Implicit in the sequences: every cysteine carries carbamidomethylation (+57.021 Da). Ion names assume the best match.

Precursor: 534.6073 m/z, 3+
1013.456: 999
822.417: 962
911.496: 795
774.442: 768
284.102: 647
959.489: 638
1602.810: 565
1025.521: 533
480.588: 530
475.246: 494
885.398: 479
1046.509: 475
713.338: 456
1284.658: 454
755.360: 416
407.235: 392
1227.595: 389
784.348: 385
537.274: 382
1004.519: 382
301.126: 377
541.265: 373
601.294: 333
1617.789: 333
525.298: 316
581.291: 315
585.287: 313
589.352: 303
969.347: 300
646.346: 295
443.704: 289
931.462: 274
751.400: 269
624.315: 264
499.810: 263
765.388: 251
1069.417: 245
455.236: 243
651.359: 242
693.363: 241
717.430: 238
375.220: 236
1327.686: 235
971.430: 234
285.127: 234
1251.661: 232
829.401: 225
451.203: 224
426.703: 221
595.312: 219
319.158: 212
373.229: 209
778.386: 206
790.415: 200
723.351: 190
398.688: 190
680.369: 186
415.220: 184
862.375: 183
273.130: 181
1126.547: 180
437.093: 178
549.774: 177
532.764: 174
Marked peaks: 375.220 (y3), 589.352 (y5), 774.442 (y7), 911.496 (y8), 1025.521 (y9), 651.359 (y11++), 301.126 (b2), 885.398 (b7), 1013.456 (b8), 1126.547 (b9), 1227.595 (b10), 1284.658 (y11-NH3), 273.130 (a2)
Top hit: YHIYNHGQLTVEK
Estimated probability: 99%
Alternative assignments: nothing close
Elemental formula: C73H108N20O21
Calculated mass: 1600.7998 Da
Explained intensity: 27%

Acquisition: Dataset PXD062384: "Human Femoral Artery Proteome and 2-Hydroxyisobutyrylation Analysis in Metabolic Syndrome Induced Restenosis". The material is from Homo sapiens. Digested with trypsin. Acquired on timsTOF Pro. The software merged each recognised isotope cluster into one peak at charge 1.